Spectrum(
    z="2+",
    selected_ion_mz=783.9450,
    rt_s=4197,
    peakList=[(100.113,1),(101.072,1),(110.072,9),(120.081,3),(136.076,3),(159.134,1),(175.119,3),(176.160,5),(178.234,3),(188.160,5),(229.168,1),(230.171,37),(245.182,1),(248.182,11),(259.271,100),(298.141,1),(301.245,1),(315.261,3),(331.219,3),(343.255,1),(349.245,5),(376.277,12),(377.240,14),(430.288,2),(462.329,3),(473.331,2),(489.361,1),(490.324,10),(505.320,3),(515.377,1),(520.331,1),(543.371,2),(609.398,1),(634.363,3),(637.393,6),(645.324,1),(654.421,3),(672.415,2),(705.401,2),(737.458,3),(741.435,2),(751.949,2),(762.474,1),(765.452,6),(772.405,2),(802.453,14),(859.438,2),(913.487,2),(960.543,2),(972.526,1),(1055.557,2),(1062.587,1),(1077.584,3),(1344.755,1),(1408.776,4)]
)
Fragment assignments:
101.07 imm. Q
120.08 imm. F
230.17 intact tag
298.14 int. PAE
349.25 a1
376.28 y1
377.24 b1
462.33 a2
490.32 b2
505.32 y2
609.40 a3
634.36 y3
637.39 b3
705.40 y4
737.46 a4
765.45 b4
802.45 y5
913.49 y6-NH3
1062.59 b7
1077.58 y7
Match: (tmt)-FIFQPAEEK(tmt) (0.90)
Molecular formula: C69[13C]8H117N13[15N]2O19
Calculated mass: 1565.8859 Da
From protein: Amidohydrolase AmhX (amhX, P54983)

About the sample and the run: Source species: Bacillus subtilis PY79. Sample conditions: strain: PY79; material: mature spores; extract: high pH reversed-phase peptide fraction; fraction: 5. Digestion: trypsin. Tandem mass spectra were obtained on Orbitrap Fusion.